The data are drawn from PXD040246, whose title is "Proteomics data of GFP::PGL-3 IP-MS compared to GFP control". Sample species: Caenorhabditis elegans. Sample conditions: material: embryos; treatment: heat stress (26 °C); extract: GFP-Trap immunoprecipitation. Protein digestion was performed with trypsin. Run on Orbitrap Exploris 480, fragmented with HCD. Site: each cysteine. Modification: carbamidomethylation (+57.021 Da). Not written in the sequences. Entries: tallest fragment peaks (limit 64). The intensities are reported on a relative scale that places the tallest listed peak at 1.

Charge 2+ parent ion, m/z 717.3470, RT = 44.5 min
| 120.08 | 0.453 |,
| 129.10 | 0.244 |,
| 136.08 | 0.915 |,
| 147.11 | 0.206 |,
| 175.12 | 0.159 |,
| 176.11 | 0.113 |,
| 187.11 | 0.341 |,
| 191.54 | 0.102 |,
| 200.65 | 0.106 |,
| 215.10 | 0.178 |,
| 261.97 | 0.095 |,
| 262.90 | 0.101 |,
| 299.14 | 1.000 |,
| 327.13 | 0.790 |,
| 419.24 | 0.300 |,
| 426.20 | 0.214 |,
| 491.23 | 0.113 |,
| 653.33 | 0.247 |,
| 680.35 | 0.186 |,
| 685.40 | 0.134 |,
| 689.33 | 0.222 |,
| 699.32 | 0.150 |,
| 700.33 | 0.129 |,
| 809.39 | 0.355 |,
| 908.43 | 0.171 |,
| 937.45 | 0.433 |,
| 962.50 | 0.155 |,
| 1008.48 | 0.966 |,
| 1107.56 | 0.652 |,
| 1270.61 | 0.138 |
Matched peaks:
imm. F: 120.08
imm. Y: 136.08
y(1): 175.12
a(2): 299.14
b(2): 327.13
y(3): 419.24
b(3): 426.20
y(5): 680.35
y(6): 809.39
y(7): 937.45
y(8): 1008.48
y(9): 1107.56
y(10): 1270.61
Suggested sequence: YYVAQENFPFR, probability 99%
Modifications: none
Elemental formula: C69H92N16O18
Monoisotopic mass: 1432.6776 Da
Precursor mass error: +1.3 ppm
Explained intensity: 70%
Backbone bonds with an ion: 8 of 10
Species: Caenorhabditis elegans